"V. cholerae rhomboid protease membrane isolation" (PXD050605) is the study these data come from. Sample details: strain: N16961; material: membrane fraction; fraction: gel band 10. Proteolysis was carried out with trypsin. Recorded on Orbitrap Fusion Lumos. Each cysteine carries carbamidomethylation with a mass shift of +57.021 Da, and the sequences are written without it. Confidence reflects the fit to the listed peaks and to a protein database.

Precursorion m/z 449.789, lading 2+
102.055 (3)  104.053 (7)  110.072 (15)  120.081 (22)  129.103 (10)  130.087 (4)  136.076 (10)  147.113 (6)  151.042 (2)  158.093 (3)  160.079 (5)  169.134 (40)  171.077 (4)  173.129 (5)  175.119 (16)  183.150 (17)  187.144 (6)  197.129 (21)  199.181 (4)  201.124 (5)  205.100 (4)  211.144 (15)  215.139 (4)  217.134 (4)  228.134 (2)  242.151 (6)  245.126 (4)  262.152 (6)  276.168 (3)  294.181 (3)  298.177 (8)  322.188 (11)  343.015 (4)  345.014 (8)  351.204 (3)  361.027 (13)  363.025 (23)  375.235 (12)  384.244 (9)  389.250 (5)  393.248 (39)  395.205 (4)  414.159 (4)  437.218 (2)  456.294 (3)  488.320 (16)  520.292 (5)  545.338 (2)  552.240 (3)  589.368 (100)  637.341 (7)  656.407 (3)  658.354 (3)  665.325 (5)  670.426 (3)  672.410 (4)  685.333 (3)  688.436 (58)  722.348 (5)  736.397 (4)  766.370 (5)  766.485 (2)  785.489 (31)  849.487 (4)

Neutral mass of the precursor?
897.563 Da, where the mass equals 2 times (m/z − 1.00728).

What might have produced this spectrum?
LPVTILSR [99%]

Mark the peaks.
589.368 y5+, 688.436 y6+, 169.134 internal PV-CO, 393.248 y7++, 785.489 y7+, 197.129 internal PV, 183.150 a2+, 488.320 y4+, 175.119 y1+, 211.144 b2+, 375.235 y3+, 384.244 y7-H2O++, 298.177 internal PVT, 187.144 internal TI-CO, 262.152 y2+, 201.124 internal VT, 173.129 internal VT-CO, 245.126 y2-NH3+, 215.139 internal TI, 158.093 y1-NH3+, 670.426 y6-H2O+

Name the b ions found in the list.
b2.

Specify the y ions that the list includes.
y1, y2, y3, y4, y5, y6 and y7.

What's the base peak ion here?
m/z 589.368 is y5+: the last 5 residues (TILSR), charge 1+.